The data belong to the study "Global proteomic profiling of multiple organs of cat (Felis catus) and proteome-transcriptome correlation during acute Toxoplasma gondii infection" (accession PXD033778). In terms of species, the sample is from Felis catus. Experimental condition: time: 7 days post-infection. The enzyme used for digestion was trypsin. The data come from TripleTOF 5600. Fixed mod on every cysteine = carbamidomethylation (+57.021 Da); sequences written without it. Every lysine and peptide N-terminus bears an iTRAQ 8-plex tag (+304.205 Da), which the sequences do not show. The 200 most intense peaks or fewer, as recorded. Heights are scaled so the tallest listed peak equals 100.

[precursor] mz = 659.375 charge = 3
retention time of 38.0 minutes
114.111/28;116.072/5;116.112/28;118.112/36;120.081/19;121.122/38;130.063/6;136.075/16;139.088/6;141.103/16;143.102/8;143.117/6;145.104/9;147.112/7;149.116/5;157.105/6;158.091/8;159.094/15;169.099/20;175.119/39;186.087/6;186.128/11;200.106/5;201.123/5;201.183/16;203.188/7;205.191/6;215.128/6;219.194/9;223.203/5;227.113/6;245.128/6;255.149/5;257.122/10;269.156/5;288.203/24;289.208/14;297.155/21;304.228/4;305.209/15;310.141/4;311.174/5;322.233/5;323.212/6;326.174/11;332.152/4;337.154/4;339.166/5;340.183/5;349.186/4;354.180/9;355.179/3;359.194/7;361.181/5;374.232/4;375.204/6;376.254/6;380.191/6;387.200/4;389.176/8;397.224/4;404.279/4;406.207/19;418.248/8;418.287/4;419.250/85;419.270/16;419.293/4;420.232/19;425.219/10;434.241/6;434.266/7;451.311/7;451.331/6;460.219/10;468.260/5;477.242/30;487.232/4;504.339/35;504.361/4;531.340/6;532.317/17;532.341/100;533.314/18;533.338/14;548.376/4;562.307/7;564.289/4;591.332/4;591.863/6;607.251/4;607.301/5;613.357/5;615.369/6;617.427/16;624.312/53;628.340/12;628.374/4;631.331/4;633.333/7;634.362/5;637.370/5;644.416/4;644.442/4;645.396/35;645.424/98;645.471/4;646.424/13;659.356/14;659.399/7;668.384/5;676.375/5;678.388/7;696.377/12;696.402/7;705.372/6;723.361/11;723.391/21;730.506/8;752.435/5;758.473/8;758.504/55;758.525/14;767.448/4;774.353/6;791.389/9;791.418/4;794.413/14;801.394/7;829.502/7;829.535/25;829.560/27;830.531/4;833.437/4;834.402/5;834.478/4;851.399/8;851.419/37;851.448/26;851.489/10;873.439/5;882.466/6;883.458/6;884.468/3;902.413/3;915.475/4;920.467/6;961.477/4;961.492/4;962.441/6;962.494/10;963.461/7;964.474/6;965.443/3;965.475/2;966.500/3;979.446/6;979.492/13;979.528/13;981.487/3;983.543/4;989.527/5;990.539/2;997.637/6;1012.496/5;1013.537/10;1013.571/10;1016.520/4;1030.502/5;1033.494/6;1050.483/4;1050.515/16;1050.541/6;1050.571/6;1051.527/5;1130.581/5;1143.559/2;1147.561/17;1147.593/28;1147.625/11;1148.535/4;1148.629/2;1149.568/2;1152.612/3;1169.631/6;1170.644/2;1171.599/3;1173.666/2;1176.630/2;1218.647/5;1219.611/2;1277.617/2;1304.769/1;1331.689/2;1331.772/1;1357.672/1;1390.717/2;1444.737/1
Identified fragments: 114.111 (reporter), 116.112 (reporter), 118.112 (reporter), 121.122 (reporter), 141.103 (internal-AP-CO), 158.091 (y1-NH3+), 169.099 (internal-AP), 175.119 (y1+), 186.087 (internal-QG), 245.128 (y2-NH3+), 257.122 (internal-AQG), 297.155 (internal-PAQ), 332.152 (y3-NH3+), 349.186 (y3+), 354.180 (internal-PAQG), 375.204 (internal-GAVF), 389.176 (y4-NH3+), 406.207 (y4+), 419.250 (b1+), 460.219 (y5-NH3+), 477.242 (y5+), 504.339 (a2+), 532.341 (b2+), 617.427 (a3+), 624.312 (y6+), 645.424 (b3+), 646.424 (b3+ isotope), 705.372 (y7-H2O+), 723.391 (y7+), 758.504 (b4+), 794.413 (y8+), 829.535 (b5+), 830.531 (b5+ isotope), 833.437 (y9-H2O+), 834.402 (y9-NH3+), 851.448 (y9+), 961.492 (y10-H2O+), 979.492 (y10+), 997.637 (b7+), 1033.494 (y11-NH3+), 1050.541 (y11+), 1130.581 (y12-NH3+), 1147.593 (y12+), 1218.647 (y13+), 1331.689 (y14+)
Peptide matches:
1) NLLLAPAQGAVFAGSSR (high, 99%)
PTMs: only the fixed ones
Elemental formula: C81[13C]7H146N25[15N]O25
Theoretical neutral mass: 1975.1158 Da
Explained intensity: 47%
From protein: Sema domain-containing protein (SEMA4A, A0ABI7X876)
Location: 518-534